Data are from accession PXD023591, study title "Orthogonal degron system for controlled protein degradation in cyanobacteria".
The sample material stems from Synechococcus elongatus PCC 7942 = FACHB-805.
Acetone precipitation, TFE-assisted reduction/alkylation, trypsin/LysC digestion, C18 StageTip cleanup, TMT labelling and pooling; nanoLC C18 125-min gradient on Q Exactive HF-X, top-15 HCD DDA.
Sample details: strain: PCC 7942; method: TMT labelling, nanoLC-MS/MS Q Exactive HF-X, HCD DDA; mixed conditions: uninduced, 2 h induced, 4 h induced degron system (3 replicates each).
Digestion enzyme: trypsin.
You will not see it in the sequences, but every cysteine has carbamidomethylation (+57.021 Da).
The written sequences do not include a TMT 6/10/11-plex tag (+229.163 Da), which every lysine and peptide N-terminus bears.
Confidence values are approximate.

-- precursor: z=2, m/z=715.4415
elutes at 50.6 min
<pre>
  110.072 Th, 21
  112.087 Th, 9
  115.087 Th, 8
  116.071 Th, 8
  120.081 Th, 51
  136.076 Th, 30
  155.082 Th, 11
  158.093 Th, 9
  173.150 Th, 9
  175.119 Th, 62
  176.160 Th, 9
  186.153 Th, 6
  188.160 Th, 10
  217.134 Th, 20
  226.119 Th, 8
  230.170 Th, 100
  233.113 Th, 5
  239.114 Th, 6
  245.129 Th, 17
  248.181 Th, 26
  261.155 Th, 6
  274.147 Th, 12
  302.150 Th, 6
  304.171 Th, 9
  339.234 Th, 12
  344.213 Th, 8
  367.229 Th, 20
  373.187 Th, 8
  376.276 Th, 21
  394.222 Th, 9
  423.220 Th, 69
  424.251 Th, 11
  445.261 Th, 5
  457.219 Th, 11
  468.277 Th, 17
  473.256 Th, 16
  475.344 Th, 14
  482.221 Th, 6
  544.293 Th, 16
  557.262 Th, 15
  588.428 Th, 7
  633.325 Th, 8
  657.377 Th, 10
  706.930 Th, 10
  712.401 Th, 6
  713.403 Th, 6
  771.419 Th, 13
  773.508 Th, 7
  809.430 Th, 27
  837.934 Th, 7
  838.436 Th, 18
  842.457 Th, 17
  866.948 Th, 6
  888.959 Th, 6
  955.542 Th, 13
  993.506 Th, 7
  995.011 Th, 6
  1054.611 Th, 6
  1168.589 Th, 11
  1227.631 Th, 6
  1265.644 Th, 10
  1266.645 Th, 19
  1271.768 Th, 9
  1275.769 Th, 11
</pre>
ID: NEALNAIVK (confidence 99%)
PTMs: only the fixed ones
Share of listed intensity explained: 27%
Backbone bonds with an ion: 8 of 8
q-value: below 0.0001
Measured neutral mass: 1428.868 Da
Assignments: 230.170: whole tag; 344.213: b1; 376.276: y1; 445.261: a2; 473.256: b2; 475.344: y2; 544.293: b3; 588.428: y3; 657.377: b4; 706.930: prec-NH3++; 771.419: b5; 773.508: y5; 842.457: b6; 955.542: b7; 1054.611: b8